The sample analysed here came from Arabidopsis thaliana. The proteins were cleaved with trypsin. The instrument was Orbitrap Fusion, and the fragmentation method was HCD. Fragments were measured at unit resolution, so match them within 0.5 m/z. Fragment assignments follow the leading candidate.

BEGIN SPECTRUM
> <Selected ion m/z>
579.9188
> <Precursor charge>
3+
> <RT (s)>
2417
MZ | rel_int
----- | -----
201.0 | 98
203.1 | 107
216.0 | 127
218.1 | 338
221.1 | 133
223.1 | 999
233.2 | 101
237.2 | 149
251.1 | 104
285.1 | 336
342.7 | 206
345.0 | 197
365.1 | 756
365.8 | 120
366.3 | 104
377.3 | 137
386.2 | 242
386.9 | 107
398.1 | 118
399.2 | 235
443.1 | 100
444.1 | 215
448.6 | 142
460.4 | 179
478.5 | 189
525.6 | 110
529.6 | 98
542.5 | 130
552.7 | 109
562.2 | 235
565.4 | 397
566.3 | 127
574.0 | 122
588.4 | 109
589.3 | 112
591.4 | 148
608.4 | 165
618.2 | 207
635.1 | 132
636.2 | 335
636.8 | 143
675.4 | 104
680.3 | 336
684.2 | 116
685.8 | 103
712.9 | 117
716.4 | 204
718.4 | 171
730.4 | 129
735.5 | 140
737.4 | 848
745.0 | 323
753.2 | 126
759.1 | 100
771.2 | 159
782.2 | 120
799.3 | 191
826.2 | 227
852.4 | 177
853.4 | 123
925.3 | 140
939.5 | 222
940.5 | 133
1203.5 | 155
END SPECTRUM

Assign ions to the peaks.
y2 +AK (218.1), y3 +F (365.1), y5 +SI (565.4), y6 +D (680.3), y7 +G (737.4), y8 +D (852.4), y9 +S (939.5), y11 +TY (1203.5), y14^2 +YM[+15.9949]H (826.2), b2 +SY (251.1), b3 +M[+15.9949] (398.1), b5 +HT (636.2), b6 +Y (799.3), b9^2 +SDG (529.6), b5-H2O (618.2), a2 (223.1), prec-H2O^3 (574.0), y5 13C (566.3), y8 13C (853.4), y9 13C (940.5)

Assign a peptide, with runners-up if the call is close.
SYM[+15.9949]HTYSDGDSIFAK
Confidence: 99%

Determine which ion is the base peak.
Peak at m/z 223.1, assigned a2: the first 2 residues (SY), charge 1+, minus CO.

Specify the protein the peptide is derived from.
Transmembrane 9 superfamily member 12 (TMN12, F4JRE0), residues 26 to 40 (shared; other genes: 3).

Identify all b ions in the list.
b2, b3, b5, b6 and b9.